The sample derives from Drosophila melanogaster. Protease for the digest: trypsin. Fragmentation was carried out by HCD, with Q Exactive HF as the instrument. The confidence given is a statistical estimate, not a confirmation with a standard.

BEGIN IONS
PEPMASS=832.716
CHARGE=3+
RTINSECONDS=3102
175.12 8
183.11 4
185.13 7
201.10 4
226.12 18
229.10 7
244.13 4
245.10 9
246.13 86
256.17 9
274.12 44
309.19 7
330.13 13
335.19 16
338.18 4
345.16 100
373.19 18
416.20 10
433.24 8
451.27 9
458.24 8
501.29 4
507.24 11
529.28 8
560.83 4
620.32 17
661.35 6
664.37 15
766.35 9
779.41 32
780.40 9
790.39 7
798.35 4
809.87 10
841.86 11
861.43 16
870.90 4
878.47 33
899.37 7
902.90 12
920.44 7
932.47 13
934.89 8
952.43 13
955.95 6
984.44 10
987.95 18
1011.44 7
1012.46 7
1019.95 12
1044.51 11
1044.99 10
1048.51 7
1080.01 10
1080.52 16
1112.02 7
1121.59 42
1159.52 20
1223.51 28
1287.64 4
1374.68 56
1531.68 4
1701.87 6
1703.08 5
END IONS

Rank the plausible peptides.
C(cam)LALAVADSPM(ox)KPDEM(ox)DLGDSTK
Match confidence: confident, 99%

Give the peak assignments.
int LA (185.13), int PM(ox) (245.10), a2 (246.13), int ALA (256.17), b2 (274.12), y3 (335.19), b3 (345.16), int PM(ox)K (373.19), b4 (458.24), a5 (501.29), y5 (507.24), b5 (529.28), y6 (620.32), y14-CH4SO²⁺ (766.35), y14²⁺ (798.35), y15-CH4SO²⁺ (809.87), y15²⁺ (841.86), y16²⁺ (899.37), y17-CH4SO²⁺ (902.90), y17²⁺ (934.89), y18-CH4SO²⁺ (952.43), y18²⁺ (984.44), y19-CH4SO²⁺ (987.95), y9 (1011.44), y19²⁺ (1019.95), y21-CH4SO²⁺ (1080.01), y21²⁺ (1112.02), y11-CH4SO (1159.52), y11 (1223.51)